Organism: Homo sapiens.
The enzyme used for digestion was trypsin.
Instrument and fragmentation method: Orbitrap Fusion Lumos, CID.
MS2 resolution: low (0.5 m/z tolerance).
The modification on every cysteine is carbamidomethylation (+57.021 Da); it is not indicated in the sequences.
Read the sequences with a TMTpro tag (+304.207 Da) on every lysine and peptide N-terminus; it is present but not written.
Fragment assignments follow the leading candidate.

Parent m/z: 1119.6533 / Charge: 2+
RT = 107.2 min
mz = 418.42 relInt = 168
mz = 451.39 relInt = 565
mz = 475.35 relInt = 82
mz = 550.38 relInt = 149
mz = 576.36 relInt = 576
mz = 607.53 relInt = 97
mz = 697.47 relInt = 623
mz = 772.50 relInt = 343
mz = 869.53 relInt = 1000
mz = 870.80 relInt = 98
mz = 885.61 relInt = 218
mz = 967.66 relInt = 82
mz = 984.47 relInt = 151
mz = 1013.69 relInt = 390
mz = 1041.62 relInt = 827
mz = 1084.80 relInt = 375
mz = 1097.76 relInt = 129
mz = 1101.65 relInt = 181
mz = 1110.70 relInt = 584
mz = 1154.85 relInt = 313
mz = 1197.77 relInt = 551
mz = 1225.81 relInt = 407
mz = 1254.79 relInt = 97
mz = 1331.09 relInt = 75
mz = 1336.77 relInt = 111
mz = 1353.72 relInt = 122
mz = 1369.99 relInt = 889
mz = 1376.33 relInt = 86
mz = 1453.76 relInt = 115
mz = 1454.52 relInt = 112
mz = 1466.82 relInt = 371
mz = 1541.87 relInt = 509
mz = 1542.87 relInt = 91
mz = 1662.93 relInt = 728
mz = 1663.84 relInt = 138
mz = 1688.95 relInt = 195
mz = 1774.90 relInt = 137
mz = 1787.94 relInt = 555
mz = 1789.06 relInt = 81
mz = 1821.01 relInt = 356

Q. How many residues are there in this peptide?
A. A total of 16 residues.

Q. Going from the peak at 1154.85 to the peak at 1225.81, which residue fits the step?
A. Observed 70.96, residue mass 71.04, matched to alanine (A).

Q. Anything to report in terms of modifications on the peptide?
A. No.

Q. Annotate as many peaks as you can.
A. 451.39 [y1 +K] | 550.38 [y2 +V] | 697.47 [y3 +F] | 869.53 [y5 +GD] | 984.47 [y6 +D] | 1041.62 [y7 +G] | 1154.85 [y8 +L] | 1225.81 [y9 +A] | 1353.72 [y10 +Q] | 1466.82 [y11 +L] | 1662.93 [y13 +PV] | 1821.01 [y15 +GT] | 418.42 [b1 +L] | 475.35 [b2 +G] | 576.36 [b3 +T] | 772.50 [b5 +PV] | 885.61 [b6 +L] | 1013.69 [b7 +Q] | 1084.80 [b8 +A] | 1197.77 [b9 +L] | 1254.79 [b10 +G] | 1369.99 [b11 +D] | 1541.87 [b13 +GD] | 1688.95 [b14 +F] | 1787.94 [b15 +V] | 1336.77 [y10-NH3] | 1110.70 [precursor-H2O^2] | 1542.87 [b13+i] | 1663.84 [y13+i] | 1789.06 [b15+i]

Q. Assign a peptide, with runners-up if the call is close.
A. LGTPVLQALGDGDFVK (prob. 0.99)

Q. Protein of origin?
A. Phosphoenolpyruvate carboxykinase [GTP], mitochondrial (PCK2, Q16822), residues 194 to 209.

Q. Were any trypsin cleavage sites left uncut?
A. None were missed.

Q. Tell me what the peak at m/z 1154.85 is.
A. m/z 1154.85 represents y8, namely the last 8 residues (LGDGDFVK), charge 1+.